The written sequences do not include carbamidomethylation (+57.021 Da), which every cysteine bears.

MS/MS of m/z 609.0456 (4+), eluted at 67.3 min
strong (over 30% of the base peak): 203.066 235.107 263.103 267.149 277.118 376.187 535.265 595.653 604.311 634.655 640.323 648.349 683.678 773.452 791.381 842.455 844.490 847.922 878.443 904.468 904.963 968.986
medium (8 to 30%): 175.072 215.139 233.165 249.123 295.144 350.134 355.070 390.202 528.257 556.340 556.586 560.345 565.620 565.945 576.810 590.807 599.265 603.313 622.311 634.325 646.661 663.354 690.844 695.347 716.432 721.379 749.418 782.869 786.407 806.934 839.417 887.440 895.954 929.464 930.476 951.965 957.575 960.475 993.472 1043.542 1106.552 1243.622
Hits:
1. SDFFELLSNHHLDSQSRWSK: firm
Modified residues: none
Calculated monoisotopic mass: 2432.1509 Da
Share of listed intensity explained: 34%
Backbone bonds with an ion: 12 of 19
Protein: Transcription elongation regulator 1 (TCERG1, O14776)
Ions assigned: 175.072 is a2, 203.066 is b2, 350.134 is b3, 390.202 is FEL internal, 565.620 is y14 3+, 603.313 is y15 3+, 622.311 is y10 2+, 663.354 is y5, 690.844 is y11 2+, 695.347 is y17 3+, 782.869 is y13-NH3 2+, 791.381 is y13 2+, 839.417 is y14-NH3 2+, 847.922 is y14 2+, 878.443 is y7, 895.954 is y15-NH3 2+, 904.468 is y15 2+, 904.963 is y15 2+ 13C, 960.475 is y16-NH3 2+, 968.986 is y16 2+, 993.472 is y8, 1106.552 is y9, 1243.622 is y10

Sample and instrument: Sample origin: Homo sapiens. Digestion protease: trypsin. Which fragmentation method? HCD.